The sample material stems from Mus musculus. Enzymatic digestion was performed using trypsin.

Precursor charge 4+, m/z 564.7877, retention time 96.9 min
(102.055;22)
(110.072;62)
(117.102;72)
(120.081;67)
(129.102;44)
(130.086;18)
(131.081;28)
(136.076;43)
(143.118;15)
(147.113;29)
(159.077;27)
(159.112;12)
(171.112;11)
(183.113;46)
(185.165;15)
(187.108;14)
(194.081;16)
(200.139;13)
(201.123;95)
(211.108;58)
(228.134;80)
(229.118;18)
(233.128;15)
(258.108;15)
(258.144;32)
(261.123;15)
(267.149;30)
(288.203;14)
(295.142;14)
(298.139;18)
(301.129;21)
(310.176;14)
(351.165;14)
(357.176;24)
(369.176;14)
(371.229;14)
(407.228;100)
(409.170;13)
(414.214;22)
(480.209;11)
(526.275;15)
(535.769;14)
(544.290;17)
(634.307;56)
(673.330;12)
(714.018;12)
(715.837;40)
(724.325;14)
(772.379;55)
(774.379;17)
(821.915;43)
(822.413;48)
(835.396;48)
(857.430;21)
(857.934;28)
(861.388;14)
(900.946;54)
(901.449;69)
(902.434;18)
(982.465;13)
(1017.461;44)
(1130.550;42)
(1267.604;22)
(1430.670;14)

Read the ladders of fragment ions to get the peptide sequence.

For precursor m/z 564.7877 and charge 4+: neutral mass 2255.122 Da.

y ions read from the C-terminal end; the starting point is water plus a proton (19.018):
y1 147.113: +128.095 = K
y2 310.176: +163.063 = Y
y3 407.228: +97.052 = P
y4 544.290: +137.062 = H
y5 673.330: +129.040 = E
y6 774.379: +101.049 = T
y7 902.434: +128.055 = Q
y8 1017.461: +115.027 = D
y9 1130.550: +113.089 = L/I
y10 1267.604: +137.054 = H
y11 1430.670: +163.066 = Y
The whole peptide (MH+) lies 825.46 above the last y ion, matching a gap (residues unknown)

Beginning at a proton (1.007), read the b ions from the N-terminus:
b2 228.134: +227.127 = maybe A + R, or L/I + N, or Q + V; order not shown
b3 357.176: +129.042 = E

b 357.176 plus y 1430.670 differs from the neutral mass plus two protons by 469.29 = a gap (residues unknown)

So far the sequence reads <227.127>E<469.29>YHLDQTEHPYK, with masses in place of the unread parts. L is written for L/I.

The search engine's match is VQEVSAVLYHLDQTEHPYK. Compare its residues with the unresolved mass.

VQ accounts for the 227.127 gap (calc. 227.127).
VSAVL accounts for the 469.29 gap (calc. 469.290).
Its calculated mass is 2255.122 Da, and the precursor gives 2255.122.

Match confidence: secure
Marked peaks: 147.113 [y1] | 310.176 [y2] | 407.228 [y3] | 544.290 [y4] | 673.330 [y5] | 774.379 [y6] | 902.434 [y7] | 1017.461 [y8] | 1130.550 [y9] | 1267.604 [y10] | 634.307 [y10^2] | 1430.670 [y11] | 715.837 [y11^2] | 772.379 [y12^2] | 821.915 [y13^2] | 857.430 [y14^2] | 900.946 [y15^2] | 228.134 [b2] | 357.176 [b3] | 129.102 [y1-18] | 130.086 [y1-17] | 526.275 [y4-18] | 211.108 [b2-17] | 200.139 [a2] | 131.081 [internal SA-28] | 143.118 [internal AV-28] | 159.077 [internal SA] | 159.112 [internal VS-28] | 171.112 [internal AV] | 187.108 [internal VS] | 201.123 [internal EV-28] | 229.118 [internal EV] | 233.128 [internal PY-28] | 258.108 [internal QE] | 258.144 [internal VSA] | 261.123 [internal PY] | 301.129 [internal YH] | 371.229 [internal SAVL] | 414.214 [internal LYH] | 102.055 [imm E] | 110.072 [imm H] | 136.076 [imm Y] | 822.413 [y13^2 isotope] | 857.934 [y14^2 isotope] | 901.449 [y15^2 isotope]